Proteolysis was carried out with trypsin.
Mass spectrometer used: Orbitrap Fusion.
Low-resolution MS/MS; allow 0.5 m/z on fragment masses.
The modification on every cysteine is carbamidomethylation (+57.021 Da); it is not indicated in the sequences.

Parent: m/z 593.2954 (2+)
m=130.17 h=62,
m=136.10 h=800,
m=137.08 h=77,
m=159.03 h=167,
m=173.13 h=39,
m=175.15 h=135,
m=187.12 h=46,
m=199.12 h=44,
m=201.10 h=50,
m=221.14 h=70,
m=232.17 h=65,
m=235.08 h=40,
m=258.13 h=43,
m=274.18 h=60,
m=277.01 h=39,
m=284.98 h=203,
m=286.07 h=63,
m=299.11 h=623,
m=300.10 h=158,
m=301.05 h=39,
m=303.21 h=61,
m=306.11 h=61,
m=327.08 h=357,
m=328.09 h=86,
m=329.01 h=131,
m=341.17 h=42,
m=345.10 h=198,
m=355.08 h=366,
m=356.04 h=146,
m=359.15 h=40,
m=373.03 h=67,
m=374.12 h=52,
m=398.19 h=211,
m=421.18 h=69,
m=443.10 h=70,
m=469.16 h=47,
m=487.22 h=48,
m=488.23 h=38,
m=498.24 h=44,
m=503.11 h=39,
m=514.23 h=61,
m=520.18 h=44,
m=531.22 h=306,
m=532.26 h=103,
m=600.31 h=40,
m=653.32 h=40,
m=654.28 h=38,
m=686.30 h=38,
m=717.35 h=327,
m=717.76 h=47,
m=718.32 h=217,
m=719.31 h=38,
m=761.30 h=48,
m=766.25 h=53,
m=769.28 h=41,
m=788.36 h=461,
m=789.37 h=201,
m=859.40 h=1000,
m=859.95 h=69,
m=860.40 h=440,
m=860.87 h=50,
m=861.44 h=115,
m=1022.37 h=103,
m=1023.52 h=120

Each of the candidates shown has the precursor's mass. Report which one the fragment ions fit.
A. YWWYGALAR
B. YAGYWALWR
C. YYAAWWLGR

YYAAWWLGR, choice C. b and y ions that find a matching peak: 4 for A, 3 for B and 12 for C.

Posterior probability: 99%
Peak annotations:
- y(7), 859.40
- a(2), 299.11
- y(6), 788.36
- b(2), 327.08
- y(5), 717.35
- y(4), 531.22
- b(3), 398.19
- y(6) 13C, 789.37
- y(3), 345.10
- Imm-W, 159.03
- y(1), 175.15
- y(4) 13C, 532.26
- y(8), 1022.37
- y(2), 232.17
- y(4)-NH3, 514.23
- b(4), 469.16
- y(5) 2+, 359.15